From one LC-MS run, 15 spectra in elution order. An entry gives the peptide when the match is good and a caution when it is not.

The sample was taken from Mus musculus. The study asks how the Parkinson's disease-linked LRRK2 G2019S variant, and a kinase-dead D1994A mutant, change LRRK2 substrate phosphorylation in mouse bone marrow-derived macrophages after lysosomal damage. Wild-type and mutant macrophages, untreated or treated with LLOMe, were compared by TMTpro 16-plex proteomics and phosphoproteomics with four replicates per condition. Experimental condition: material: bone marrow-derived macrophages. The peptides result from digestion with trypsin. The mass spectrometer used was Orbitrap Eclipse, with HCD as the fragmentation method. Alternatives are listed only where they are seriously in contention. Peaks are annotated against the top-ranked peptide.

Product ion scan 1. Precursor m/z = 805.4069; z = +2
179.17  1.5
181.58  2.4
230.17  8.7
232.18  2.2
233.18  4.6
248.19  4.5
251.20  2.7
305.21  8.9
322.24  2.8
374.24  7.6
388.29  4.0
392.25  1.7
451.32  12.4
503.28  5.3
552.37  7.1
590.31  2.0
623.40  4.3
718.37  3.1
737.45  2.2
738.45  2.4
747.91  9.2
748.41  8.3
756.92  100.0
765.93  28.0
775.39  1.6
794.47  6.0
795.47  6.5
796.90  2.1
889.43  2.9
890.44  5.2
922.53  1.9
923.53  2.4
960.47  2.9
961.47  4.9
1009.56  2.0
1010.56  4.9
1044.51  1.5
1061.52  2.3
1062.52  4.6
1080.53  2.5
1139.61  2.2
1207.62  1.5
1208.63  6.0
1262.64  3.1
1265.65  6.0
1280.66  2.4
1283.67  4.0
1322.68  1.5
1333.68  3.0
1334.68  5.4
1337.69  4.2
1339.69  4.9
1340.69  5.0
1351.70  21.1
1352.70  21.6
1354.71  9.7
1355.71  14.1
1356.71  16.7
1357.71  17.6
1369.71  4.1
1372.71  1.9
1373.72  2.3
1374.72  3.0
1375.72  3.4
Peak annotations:
451.32 y1 +K(tmtpro)
552.37 y2 +T
623.40 y3 +A
737.45 y4 +N
794.47 y5 +G
922.53 y6 +Q
1009.56 y7 +S
503.28 b2-H3PO4
590.31 b3-H3PO4
718.37 b4-H3PO4
775.39 b5-H3PO4
889.43 b6-H3PO4
960.47 b7-H3PO4
1061.52 b8-H3PO4
796.90 parent-NH3++
305.21 intact tag
First choice: (tmtpro)-S(ph)ESQGNATK(tmtpro)
Est. probability: 0.80
Alternatives: (tmtpro)-SES(ph)QGNATK(tmtpro) (0.10)
The doubt is over which residue is modified.

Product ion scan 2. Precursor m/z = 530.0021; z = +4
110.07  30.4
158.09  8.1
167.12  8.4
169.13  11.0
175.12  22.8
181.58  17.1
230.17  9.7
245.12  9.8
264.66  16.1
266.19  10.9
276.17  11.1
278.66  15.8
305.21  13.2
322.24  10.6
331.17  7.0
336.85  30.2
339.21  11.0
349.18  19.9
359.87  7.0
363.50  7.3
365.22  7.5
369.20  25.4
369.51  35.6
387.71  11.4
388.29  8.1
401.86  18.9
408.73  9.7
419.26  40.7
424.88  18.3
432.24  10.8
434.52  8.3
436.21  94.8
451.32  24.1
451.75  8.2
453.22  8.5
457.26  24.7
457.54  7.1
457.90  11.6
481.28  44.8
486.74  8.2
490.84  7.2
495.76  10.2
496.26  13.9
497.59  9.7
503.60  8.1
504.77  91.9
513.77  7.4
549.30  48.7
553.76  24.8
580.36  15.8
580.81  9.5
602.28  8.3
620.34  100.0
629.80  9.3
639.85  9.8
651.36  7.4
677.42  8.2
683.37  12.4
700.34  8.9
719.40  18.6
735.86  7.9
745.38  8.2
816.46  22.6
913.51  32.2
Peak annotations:
175.12 y1 +R
349.18 y3 +SS
436.21 y4 +S
549.30 y5 +L
620.34 y6 +A
719.40 y7 +V
816.46 y8 +P
408.73 y8++
913.51 y9 +P
457.26 y9++
419.26 b1 +(tmtpro)-N
278.66 b2++ +H
434.52 b8+++
158.09 y1-NH3
245.12 y2-NH3
331.17 y3-H2O
553.76 b7-H3PO4++
602.28 b8-H3PO4++
700.34 b10-H3PO4++
735.86 b11-H3PO4++
365.22 internal-PPVA
110.07 imm. H
305.21 intact tag
First choice: (tmtpro)-NHS(ph)GSRT(ph)PPVALSSSR
Est. probability: 0.50
Alternatives: (tmtpro)-NHS(ph)GS(ph)RTPPVALSSSR (0.25); (tmtpro)-NHSGS(ph)RT(ph)PPVALSSSR (0.20)
The doubt is over which residue is modified.

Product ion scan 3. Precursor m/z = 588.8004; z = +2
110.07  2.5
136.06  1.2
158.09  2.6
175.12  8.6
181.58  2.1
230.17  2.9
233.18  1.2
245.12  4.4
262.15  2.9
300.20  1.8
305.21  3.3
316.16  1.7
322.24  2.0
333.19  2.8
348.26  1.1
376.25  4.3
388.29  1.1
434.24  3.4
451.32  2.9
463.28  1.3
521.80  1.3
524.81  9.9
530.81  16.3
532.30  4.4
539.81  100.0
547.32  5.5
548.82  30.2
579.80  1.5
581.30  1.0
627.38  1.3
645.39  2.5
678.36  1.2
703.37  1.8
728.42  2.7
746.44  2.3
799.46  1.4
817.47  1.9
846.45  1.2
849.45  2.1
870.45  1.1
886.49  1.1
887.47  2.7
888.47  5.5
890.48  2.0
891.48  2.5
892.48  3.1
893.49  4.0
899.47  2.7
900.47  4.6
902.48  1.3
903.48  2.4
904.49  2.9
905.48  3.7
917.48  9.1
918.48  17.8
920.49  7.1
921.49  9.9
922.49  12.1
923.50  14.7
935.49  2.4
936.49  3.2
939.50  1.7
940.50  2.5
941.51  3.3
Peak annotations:
175.12 y1 +R
262.15 y2 +S
333.19 y3 +A
434.24 y4 +T
547.32 y5 +L
376.25 b1 +(tmtpro)-A
463.28 b2 +S
158.09 y1-NH3
245.12 y2-NH3
316.16 y3-NH3
703.37 y7-H3PO4
532.30 b3-H3PO4
645.39 b4-H3PO4
746.44 b5-H3PO4
817.47 b6-H3PO4
348.26 a1
539.81 parent-H3PO4++
579.80 parent-H2O++
305.21 intact tag
First choice: (tmtpro)-ASS(ph)LTASR
Est. probability: 0.98

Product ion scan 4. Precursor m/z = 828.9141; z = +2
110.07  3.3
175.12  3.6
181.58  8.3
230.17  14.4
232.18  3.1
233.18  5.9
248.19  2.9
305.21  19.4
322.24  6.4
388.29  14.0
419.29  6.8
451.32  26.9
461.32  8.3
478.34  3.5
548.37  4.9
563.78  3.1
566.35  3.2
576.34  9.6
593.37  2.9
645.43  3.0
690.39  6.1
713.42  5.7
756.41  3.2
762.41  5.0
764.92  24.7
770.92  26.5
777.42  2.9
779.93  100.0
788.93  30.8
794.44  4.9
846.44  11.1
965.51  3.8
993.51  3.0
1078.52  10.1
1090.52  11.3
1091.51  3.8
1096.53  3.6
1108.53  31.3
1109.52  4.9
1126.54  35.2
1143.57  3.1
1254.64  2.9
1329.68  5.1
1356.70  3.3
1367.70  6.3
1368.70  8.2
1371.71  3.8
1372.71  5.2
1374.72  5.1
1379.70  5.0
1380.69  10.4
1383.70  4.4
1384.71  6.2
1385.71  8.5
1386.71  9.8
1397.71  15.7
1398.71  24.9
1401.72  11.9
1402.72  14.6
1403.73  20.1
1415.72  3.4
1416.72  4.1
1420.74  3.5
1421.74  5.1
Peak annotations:
451.32 y1 +K(tmtpro)
566.35 y2 +D
713.42 y3 +F
461.32 b1 +(tmtpro)-R
576.34 b2 +D
690.39 b3 +N
777.42 b4 +S
846.44 b5-H3PO4
993.51 b6-H3PO4
1108.53 b7-H3PO4
779.93 parent-H3PO4++
305.21 intact tag
First choice: (tmtpro)-RDNSS(ph)FDK(tmtpro)
Est. probability: 0.95

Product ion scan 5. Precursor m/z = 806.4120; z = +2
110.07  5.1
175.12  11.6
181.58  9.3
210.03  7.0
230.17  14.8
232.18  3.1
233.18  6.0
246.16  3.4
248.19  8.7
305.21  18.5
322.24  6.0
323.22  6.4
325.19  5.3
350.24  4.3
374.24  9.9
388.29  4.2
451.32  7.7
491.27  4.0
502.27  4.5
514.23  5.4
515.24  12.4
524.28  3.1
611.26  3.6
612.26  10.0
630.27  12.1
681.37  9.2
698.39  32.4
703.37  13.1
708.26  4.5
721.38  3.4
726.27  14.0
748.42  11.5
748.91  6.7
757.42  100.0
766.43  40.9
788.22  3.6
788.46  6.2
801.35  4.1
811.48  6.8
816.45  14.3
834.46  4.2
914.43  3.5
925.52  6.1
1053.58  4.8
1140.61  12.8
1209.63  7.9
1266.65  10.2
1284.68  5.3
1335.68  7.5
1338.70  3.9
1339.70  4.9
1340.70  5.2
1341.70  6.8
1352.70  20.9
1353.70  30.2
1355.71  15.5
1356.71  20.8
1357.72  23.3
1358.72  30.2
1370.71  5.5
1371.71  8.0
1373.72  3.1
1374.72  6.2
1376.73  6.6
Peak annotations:
175.12 y1 +R
246.16 y2 +A
502.27 y4 +QQ
698.39 y6 +PV
811.48 y7 +I
925.52 y8 +N
1053.58 y9 +Q
1140.61 y10 +S
801.35 b4
914.43 b5 +I
681.37 y6-NH3
703.37 b4-H3PO4
816.45 b5-H3PO4
757.42 parent-H3PO4++
325.19 internal-NIP
524.28 internal-PVQQA
305.21 intact tag
First choice: (tmtpro)-S(ph)SQNIPVQQAR
Est. probability: 0.99

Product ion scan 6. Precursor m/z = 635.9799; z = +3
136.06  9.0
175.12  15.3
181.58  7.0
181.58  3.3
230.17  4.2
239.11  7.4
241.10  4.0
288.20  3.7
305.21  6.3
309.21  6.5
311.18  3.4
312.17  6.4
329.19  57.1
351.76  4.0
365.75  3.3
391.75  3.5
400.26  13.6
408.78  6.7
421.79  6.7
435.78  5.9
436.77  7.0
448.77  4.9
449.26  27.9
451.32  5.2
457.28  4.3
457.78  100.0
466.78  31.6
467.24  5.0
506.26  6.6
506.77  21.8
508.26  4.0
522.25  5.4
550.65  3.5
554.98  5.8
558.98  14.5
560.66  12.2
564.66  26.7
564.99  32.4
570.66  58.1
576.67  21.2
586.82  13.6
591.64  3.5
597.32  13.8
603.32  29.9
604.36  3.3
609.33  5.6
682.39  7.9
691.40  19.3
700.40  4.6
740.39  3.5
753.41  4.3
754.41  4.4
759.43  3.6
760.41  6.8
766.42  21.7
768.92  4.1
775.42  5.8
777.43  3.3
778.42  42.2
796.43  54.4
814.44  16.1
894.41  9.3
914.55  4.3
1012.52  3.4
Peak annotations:
175.12 y1 +R
329.19 y3 +PG
894.41 y8
309.21 b2++ +(tmtpro)-RR
365.75 b3++ +I
1012.52 b5 +S(ph)D
506.77 b5++
311.18 y3-H2O
312.17 y3-NH3
796.43 y8-H3PO4
400.26 b4-H3PO4++
914.55 b5-H3PO4
457.78 b5-H3PO4++
740.39 b10-H3PO4++
603.32 parent-H3PO4+++
305.21 intact tag
First choice: (tmtpro)-RRIS(ph)DPLTSS(ph)PGR
Est. probability: 0.90

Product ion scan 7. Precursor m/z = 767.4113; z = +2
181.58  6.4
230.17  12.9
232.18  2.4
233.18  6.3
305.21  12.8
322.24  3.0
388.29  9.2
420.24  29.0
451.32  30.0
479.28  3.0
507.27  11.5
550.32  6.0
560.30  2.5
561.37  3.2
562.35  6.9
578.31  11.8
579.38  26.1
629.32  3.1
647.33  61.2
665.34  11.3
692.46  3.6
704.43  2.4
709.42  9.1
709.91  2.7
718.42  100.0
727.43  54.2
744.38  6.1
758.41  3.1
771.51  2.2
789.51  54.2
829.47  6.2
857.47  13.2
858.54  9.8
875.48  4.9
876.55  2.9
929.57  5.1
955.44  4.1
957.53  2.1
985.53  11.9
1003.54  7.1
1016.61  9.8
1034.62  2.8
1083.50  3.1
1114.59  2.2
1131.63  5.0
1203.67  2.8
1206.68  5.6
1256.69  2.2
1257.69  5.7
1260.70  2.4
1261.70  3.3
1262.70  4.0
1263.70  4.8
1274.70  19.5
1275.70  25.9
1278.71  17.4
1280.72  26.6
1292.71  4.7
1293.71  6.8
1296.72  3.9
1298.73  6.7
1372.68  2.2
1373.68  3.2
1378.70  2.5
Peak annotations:
451.32 y1 +K(tmtpro)
579.38 y2 +Q
692.46 y3 +I
789.51 y4 +P
1114.59 y7 +SAS(ph)
420.24 b1 +(tmtpro)-D
507.27 b2 +S
578.31 b3 +A
955.44 b6 +S(ph)PI
1083.50 b7 +Q
561.37 y2-H2O
562.35 y2-NH3
771.51 y4-H2O
858.54 y5-H3PO4
929.57 y6-H3PO4
1016.61 y7-H3PO4
560.30 b3-H2O
647.33 b4-H3PO4
744.38 b5-H3PO4
857.47 b6-H3PO4
985.53 b7-H3PO4
479.28 a2
550.32 a3
718.42 parent-H3PO4++
758.41 parent-H2O++
305.21 intact tag
First choice: (tmtpro)-DSAS(ph)PIQK(tmtpro)
Est. probability: 0.99

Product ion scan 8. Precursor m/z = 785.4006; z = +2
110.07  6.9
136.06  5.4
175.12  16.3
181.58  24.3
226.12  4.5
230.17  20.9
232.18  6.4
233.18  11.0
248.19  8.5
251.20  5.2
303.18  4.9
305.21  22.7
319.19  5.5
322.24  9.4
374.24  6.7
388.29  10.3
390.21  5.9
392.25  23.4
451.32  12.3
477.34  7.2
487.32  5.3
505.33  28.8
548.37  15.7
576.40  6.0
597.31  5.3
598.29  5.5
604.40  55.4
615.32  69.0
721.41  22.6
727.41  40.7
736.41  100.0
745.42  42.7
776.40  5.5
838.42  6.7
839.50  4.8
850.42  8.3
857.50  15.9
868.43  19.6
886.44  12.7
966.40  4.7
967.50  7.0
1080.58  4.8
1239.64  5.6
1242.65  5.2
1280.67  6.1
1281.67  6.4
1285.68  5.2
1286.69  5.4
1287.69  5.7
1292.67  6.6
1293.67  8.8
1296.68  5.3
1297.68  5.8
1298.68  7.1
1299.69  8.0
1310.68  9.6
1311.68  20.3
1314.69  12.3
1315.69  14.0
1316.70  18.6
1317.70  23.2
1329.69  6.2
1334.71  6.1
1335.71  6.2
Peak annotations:
175.12 y1 +R
303.18 y2 +Q
390.21 y3 +S
615.32 y5 +PQ
966.40 y8 +PSS(ph)
392.25 b1 +(tmtpro)-S
505.33 b2 +I
604.40 b3 +V
597.31 y5-H2O
598.29 y5-NH3
868.43 y8-H3PO4
967.50 y9-H3PO4
1080.58 y10-H3PO4
487.32 b2-H2O
857.50 b6-H3PO4
477.34 a2
576.40 a3
736.41 parent-H3PO4++
776.40 parent-H2O++
226.12 internal-PQ
305.21 intact tag
First choice: (tmtpro)-SIVPSS(ph)PQSQR
Est. probability: 0.95
Alternatives: (tmtpro)-SIVPS(ph)SPQSQR (0.05)
The doubt is over which residue is modified.

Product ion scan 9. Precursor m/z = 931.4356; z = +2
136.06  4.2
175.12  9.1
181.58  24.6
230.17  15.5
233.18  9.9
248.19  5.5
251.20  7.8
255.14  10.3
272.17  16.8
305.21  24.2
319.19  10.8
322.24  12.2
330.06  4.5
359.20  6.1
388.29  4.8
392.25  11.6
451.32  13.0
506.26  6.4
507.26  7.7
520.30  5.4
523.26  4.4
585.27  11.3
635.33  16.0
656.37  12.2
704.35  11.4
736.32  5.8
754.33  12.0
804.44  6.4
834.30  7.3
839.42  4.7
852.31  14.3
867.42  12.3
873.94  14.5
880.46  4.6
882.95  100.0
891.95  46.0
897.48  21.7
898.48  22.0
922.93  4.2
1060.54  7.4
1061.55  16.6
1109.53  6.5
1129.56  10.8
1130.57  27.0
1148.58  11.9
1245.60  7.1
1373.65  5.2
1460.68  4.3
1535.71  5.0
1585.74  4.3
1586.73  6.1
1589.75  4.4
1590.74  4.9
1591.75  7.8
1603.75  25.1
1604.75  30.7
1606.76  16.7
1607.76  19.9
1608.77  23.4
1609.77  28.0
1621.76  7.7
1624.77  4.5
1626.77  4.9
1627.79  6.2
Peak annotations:
175.12 y1 +R
272.17 y2 +P
359.20 y3 +S
656.37 y6 +PSL
897.48 y9 +PGS
1060.54 y10 +Y
392.25 b1 +(tmtpro)-S
520.30 b2 +Q
635.33 b3 +D
255.14 y2-NH3
1129.56 y11-H3PO4
704.35 b4-H3PO4
867.42 b5-H3PO4
922.93 parent-NH3++
305.21 intact tag
898.48 y9 isotope
First choice: (tmtpro)-SQDS(ph)YPGSPSLSPR
Est. probability: 0.99

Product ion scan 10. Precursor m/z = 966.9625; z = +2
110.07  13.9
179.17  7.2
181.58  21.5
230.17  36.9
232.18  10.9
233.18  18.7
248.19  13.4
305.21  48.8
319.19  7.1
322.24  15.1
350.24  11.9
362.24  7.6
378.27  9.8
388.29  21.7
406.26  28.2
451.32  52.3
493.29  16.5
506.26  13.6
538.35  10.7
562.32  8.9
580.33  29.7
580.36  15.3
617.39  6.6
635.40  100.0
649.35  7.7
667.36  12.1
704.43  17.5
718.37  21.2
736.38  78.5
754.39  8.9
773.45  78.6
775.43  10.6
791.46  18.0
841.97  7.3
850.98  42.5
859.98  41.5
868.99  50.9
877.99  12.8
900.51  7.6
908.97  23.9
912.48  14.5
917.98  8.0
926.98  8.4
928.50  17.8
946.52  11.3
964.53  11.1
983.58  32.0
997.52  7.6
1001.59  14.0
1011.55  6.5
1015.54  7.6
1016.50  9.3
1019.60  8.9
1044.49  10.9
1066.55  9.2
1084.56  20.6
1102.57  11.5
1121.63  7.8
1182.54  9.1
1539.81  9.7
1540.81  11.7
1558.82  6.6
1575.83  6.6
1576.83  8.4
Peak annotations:
451.32 y1 +K(tmtpro)
538.35 y2 +S
635.40 y3 +P
406.26 b1 +(tmtpro)-T
493.29 b2 +S
580.33 b3 +S
667.36 b4 +S
1044.49 b7 +S(ph)PL
617.39 y3-H2O
704.43 y4-H3PO4
791.46 y5-H3PO4
1001.59 y7-H3PO4
562.32 b3-H2O
649.35 b4-H2O
736.38 b5-H3PO4
946.52 b7-H3PO4
378.27 a1
1016.50 a7
917.98 parent-H3PO4++
305.21 intact tag
First choice: (tmtpro)-TSSSS(ph)PLSS(ph)PSK(tmtpro)
Est. probability: 0.98

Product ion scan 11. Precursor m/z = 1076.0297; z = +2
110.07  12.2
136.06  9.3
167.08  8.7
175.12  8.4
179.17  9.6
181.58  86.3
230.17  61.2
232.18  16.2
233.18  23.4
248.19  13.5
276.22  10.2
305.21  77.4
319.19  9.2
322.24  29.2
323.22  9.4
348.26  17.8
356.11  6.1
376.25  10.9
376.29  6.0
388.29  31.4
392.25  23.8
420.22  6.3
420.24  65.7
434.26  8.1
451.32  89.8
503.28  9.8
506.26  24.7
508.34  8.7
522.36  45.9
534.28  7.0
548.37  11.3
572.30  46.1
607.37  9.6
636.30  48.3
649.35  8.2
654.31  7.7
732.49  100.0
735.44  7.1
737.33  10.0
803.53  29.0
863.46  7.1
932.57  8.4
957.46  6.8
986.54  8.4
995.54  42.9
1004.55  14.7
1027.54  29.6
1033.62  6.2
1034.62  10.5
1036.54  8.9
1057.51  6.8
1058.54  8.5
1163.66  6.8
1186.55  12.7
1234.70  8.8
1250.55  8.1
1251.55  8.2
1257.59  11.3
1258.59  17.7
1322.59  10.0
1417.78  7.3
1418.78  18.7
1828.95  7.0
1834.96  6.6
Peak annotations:
451.32 y1 +K(tmtpro)
522.36 y2 +A
732.49 y4 +PL
803.53 y5 +A
932.57 y6 +E
1033.62 y7 +T
1417.78 y11
420.24 b1 +(tmtpro)-D
503.28 b2-CH4SO
636.30 b3-H3PO4
1250.55 b9-H3PO4
392.25 a1
305.21 intact tag
1251.55 b9-H3PO4 isotope
First choice: (tmtpro)-DM(ox)S(ph)PSAETEAPLAK(tmtpro)
Est. probability: 0.90
Alternatives: (tmtpro)-DM(ox)SPS(ph)AETEAPLAK(tmtpro) (0.10)
The doubt is over which residue is modified.

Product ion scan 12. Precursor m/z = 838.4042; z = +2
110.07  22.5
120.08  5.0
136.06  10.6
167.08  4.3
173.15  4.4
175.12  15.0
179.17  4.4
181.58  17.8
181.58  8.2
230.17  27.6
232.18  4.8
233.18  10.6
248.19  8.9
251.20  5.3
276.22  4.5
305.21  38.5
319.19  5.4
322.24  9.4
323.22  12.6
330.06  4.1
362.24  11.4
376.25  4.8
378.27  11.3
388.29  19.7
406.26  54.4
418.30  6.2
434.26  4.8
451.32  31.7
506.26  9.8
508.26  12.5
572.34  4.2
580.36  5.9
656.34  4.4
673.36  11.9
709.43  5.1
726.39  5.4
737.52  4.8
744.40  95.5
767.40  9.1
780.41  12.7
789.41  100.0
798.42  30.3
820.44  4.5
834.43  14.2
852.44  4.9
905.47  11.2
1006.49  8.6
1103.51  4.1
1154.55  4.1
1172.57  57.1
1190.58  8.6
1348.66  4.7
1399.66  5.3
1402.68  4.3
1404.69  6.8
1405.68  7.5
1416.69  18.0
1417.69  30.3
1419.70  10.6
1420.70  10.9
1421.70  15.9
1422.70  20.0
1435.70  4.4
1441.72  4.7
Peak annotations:
175.12 y1 +R
673.36 y6
744.40 y7 +A
1006.49 y9 +FD
406.26 b1 +(tmtpro)-T
656.34 y6-NH3
726.39 y7-H2O
1172.57 y11-H3PO4
572.34 b3-H3PO4
834.43 b5-H3PO4
905.47 b6-H3PO4
378.27 a1
789.41 parent-H3PO4++
120.08 imm. F
305.21 intact tag
First choice: (tmtpro)-TPS(ph)FDAPNSLSR
Est. probability: 0.90

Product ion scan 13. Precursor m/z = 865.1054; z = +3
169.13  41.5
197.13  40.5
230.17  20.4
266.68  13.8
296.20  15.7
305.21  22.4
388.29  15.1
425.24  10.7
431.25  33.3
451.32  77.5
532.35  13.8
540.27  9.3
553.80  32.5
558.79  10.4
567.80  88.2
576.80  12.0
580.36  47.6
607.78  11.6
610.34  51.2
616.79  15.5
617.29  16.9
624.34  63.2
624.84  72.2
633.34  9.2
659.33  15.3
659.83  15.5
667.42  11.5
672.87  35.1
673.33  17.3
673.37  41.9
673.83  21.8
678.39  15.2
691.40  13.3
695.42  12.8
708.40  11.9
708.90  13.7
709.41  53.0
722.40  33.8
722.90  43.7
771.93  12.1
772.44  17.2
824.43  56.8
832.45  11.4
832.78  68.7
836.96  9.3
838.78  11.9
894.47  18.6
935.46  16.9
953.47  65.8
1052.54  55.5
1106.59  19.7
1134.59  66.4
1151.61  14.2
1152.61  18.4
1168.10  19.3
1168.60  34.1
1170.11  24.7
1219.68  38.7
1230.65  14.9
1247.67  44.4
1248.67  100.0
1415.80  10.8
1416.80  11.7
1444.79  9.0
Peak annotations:
451.32 y1 +K(tmtpro)
580.36 y2 +E
709.41 y3 +E
824.43 y4 +D
953.47 y5 +E
1052.54 y6 +V
1151.61 y7 +V
1248.67 y8 +P
624.84 y8++
532.35 b2 +(tmtpro)-AR
266.68 b2++
695.42 b3 +Y
616.79 b8++
673.33 b9++ +I
691.40 y3-H2O
935.46 y5-H2O
1230.65 y8-H2O
678.39 b3-NH3
431.25 b5-H3PO4++
1134.59 b8-H3PO4
567.80 b8-H3PO4++
607.78 b8-H2O++
1247.67 b9-H3PO4
624.34 b9-H3PO4++
672.87 b10-H3PO4++
722.40 b11-H3PO4++
771.93 b12-H3PO4++
667.42 a3
832.45 parent-H3PO4+++
169.13 internal-PV-CO
197.13 internal-PV
296.20 internal-PVV
425.24 internal-PVVE
540.27 internal-PVVED
305.21 intact tag
617.29 b8++ isotope
673.37 b10-H3PO4++ isotope
673.83 b9++ isotope
722.90 b11-H3PO4++ isotope
772.44 b12-H3PO4++ isotope
1152.61 y7 isotope
First choice: (tmtpro)-ARYPS(ph)GSEIPVVEDEEK(tmtpro)
Est. probability: 0.95
Alternatives: (tmtpro)-ARYPSGS(ph)EIPVVEDEEK(tmtpro) (0.05)
The doubt is over which residue is modified.

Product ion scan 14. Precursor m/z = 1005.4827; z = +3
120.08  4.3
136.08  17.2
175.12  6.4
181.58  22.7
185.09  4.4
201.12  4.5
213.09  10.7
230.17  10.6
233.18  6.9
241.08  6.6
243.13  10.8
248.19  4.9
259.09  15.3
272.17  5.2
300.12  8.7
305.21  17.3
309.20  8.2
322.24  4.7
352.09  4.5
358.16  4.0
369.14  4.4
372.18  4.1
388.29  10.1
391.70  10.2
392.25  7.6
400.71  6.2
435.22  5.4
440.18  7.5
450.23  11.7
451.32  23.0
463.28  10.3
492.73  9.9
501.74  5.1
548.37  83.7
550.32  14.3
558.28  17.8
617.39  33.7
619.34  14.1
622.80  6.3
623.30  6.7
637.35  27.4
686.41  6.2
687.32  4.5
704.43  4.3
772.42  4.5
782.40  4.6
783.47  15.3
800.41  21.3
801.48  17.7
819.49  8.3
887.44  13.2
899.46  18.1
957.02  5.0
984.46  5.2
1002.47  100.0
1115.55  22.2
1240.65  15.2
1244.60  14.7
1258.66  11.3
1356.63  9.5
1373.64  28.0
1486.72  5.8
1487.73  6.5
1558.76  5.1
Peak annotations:
451.32 y1 +K(tmtpro)
548.37 y2 +P
899.46 y5 +PSS(ph)
450.23 y5++
1356.63 y10
392.25 b1 +(tmtpro)-S
463.28 b2 +A
550.32 b3 +S
637.35 b4 +S
800.41 b5 +Y
887.44 b6 +S
1002.47 b7 +D
1115.55 b8 +I
1244.60 b9 +E
1373.64 b10 +E
1486.72 b11 +I
617.39 y3-H3PO4
309.20 y3-H3PO4++
704.43 y4-H3PO4
801.48 y5-H3PO4
1258.66 y10-H3PO4
772.42 y13-H3PO4++
619.34 b4-H2O
782.40 b5-H2O
984.46 b7-H2O
185.09 internal-PS
213.09 internal-PD
241.08 internal-EE-H2O
243.13 internal-IE
259.09 internal-EE
300.12 internal-PDS
352.09 internal-PSS(ph)
358.16 internal-DIE
372.18 internal-IEE
136.08 imm. Y
305.21 intact tag
1487.73 b11 isotope
First choice: (tmtpro)-SASSYSDIEEIATPDSSAPSS(ph)PK(tmtpro)
Est. probability: 0.99

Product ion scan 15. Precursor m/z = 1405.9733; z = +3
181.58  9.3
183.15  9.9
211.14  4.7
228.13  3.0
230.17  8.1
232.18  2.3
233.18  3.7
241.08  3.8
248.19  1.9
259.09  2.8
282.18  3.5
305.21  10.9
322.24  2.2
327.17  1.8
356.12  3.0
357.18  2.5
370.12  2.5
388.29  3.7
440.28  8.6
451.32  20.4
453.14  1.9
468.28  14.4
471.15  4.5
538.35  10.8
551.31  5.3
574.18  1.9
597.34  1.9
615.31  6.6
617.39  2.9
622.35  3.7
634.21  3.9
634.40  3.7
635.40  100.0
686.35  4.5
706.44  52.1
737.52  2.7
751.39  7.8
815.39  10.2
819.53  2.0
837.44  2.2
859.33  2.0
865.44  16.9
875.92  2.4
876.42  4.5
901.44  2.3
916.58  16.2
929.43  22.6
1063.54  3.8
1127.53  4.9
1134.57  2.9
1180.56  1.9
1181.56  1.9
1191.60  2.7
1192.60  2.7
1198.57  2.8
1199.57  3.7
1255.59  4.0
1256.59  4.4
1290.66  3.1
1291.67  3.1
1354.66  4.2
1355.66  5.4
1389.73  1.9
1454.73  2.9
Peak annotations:
451.32 y1 +K(tmtpro)
538.35 y2 +S
635.40 y3 +P
706.44 y4 +A
819.53 y5 +I
916.58 y6 +P
468.28 b1 +(tmtpro)-Y
615.31 b2 +M(ox)
686.35 b3 +A
815.39 b4 +E
929.43 b5 +N
1127.53 b7 +PT
1198.57 b8 +A
1255.59 b9 +G
1354.66 b10 +V
617.39 y3-H2O
551.31 b2-CH4SO
622.35 b3-CH4SO
751.39 b4-CH4SO
865.44 b5-CH4SO
1063.54 b7-CH4SO
1134.57 b8-CH4SO
1180.56 b8-H2O
1191.60 b9-CH4SO
1290.66 b10-CH4SO
1389.73 b11-CH4SO
440.28 a1
901.44 a5
183.15 internal-PI-CO
211.14 internal-PI
228.13 internal-VQ
241.08 internal-EE-H2O
259.09 internal-EE
282.18 internal-PIA
327.17 internal-PTAG
357.18 internal-VQE
305.21 intact tag
1181.56 b8-H2O isotope
1192.60 b9-CH4SO isotope
1199.57 b8 isotope
1256.59 b9 isotope
1291.67 b10-CH4SO isotope
1355.66 b10 isotope
First choice: (tmtpro)-YM(ox)AENPTAGVVQEEEEDNLEYDS(ph)DGNPIAPSK(tmtpro)
Est. probability: 0.70
Alternatives: (tmtpro)-YM(ox)AENPTAGVVQEEEEDNLEY(ph)DSDGNPIAPSK(tmtpro) (0.20)
The doubt is over which residue is modified.